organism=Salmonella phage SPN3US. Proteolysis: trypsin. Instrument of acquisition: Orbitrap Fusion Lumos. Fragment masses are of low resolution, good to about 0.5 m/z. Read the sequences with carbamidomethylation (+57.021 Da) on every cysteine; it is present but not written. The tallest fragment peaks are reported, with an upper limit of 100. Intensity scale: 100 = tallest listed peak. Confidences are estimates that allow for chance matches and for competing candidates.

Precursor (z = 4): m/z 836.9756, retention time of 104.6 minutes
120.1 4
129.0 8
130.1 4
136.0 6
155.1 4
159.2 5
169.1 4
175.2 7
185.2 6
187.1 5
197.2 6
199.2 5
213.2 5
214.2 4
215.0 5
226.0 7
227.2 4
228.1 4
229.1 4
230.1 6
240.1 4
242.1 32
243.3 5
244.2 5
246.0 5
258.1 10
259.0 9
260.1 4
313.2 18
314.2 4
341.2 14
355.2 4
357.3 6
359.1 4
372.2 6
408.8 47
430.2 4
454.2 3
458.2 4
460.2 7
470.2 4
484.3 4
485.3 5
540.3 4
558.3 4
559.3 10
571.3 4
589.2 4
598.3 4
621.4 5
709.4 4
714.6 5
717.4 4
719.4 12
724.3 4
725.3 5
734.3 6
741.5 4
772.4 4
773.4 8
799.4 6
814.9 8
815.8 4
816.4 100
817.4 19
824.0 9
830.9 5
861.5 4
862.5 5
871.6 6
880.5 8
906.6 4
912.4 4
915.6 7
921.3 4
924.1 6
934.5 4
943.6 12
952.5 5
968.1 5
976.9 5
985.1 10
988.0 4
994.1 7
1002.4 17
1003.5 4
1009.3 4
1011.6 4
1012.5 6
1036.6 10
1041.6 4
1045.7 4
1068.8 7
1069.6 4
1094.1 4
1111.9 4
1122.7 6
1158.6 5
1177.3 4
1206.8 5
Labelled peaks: y2 (246.0); y4 (460.2); y5 (559.3); y6 (719.4); y7 (816.4); y7^2+ (408.8); y11 (1158.6); b2 (129.0); b3 (242.1); b4 (341.2); b17^2+ (943.6); b20^2+ (1094.1); y2-NH3 (229.1); b18-H2O^2+ (985.1); a4 (313.2); y9 or y27^3+ (1002.4); Imm-F (120.1); y7 iso1 (817.4)
Sequence: AGLVPFTLHKPLLEQLQTLSGVSVPCVITAR 98%
Chemical formula: C152H254N40O42S | Calculated monoisotopic mass: 3343.8690 Da | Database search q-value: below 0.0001